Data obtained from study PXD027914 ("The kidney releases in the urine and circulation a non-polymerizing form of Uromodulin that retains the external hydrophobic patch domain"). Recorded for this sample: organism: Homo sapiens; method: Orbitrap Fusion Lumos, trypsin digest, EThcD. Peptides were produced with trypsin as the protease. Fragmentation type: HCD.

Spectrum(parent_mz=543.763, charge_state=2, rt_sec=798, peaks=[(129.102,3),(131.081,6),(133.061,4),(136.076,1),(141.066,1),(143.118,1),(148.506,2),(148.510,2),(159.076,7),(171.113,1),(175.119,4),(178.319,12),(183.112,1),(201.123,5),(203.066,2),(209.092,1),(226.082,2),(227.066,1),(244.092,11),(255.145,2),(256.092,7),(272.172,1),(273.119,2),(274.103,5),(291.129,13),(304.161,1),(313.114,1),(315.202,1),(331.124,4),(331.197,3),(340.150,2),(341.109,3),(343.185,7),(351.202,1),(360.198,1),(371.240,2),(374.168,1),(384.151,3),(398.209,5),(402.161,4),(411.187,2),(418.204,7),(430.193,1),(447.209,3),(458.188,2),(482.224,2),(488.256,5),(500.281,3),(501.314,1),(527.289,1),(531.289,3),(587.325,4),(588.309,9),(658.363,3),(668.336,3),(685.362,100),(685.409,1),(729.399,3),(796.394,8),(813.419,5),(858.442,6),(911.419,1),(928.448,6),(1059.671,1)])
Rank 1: ASDQPGLNER
Probability correct: 0.99
Mods: none; Theoretical neutral mass: 1085.5102 Da; Cleavages seen: 8 of 9; Precursor neutral mass: 1085.511 Da
Peak labels:
685.362,y_6
244.092,internal DQ
588.309,y_5
796.394,y_7-NH3
418.204,y_3
343.185,y_6^2+
256.092,b_3-H2O
159.076,b_2
928.448,y_8
131.081,a_2
398.209,y_7-H2O^2+
813.419,y_7
274.103,b_3
175.119,y_1
331.124,internal SDQ
402.161,b_4
668.336,y_6-NH3
531.289,y_4
384.151,b_4-H2O
203.066,internal SD
313.114,internal SDQ-H2O
141.066,b_2-H2O
304.161,y_2
911.419,y_8-NH3
171.113,internal GL
143.118,internal GL-CO
374.168,a_4